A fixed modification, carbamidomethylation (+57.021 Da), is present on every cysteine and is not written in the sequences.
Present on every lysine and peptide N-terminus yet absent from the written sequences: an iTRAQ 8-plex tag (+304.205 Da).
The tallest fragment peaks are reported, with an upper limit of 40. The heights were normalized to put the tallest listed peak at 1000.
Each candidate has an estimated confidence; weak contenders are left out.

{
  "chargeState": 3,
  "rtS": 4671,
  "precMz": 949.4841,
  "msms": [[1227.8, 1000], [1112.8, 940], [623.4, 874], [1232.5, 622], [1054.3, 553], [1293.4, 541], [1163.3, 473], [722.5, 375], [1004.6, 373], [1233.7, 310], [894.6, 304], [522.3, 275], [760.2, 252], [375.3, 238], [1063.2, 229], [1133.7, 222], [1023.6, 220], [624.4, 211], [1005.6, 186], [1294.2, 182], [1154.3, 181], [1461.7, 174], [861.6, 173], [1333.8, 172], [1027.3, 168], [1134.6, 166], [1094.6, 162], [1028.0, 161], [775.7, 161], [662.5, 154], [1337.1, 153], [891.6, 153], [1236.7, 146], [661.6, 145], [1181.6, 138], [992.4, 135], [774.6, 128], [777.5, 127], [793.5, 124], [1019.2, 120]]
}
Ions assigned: 375.3 = y3 +LSR, 522.3 = y4 +F, 623.4 = y5 +T, 722.5 = y6 +V, 793.5 = y7 +A, 894.6 = y8 +T, 1023.6 = y9 +E, 1094.6 = y10 +A, 1181.6 = y11 +S, 777.5 = b4, 891.6 = b5 +N, 1004.6 = b6 +I, 1133.7 = b7 +E, 1333.8 = b9 +VT, 1461.7 = b10 +Q, 760.2 = b11++ +G, 1063.2 = b17++, 1112.8 = b18++ +V, 1163.3 = b19++ +T, 1236.7 = b20++ +F, 1293.4 = b21++ +L, 1337.1 = b22++ +S, 1054.3 = b17-H2O++, 1154.3 = b19-H2O++, 1227.8 = b20-H2O++, 624.4 = y5 isotope, 1134.6 = b7 isotope
Sequences that fit:
1. TELENIEVTQGM(ox)SAETAVTFLSR: very high
Modifications: oxidation on M12
Elemental formula: C114[13C]7H200N31[15N]O44S
Backbone bonds with an ion: 18 of 22
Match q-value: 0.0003
Protein match: Neurobeachin (Nbea, A0A8I6AP41)
Neutral mass: 2845.430 Da
Order not fixed by the main ion series: T1-E4, V8-T9

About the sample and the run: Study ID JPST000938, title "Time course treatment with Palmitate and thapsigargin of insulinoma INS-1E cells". The sample under study is from Rattus rattus. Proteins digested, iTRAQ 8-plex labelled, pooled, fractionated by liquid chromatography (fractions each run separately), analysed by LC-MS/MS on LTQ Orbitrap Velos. Experimental condition: material: INS-1E insulinoma cells; strain: INS-1E. Protease: trypsin. Instrument: LTQ Orbitrap Velos; fragmentation: CID. Fragment tolerance: 0.5 m/z.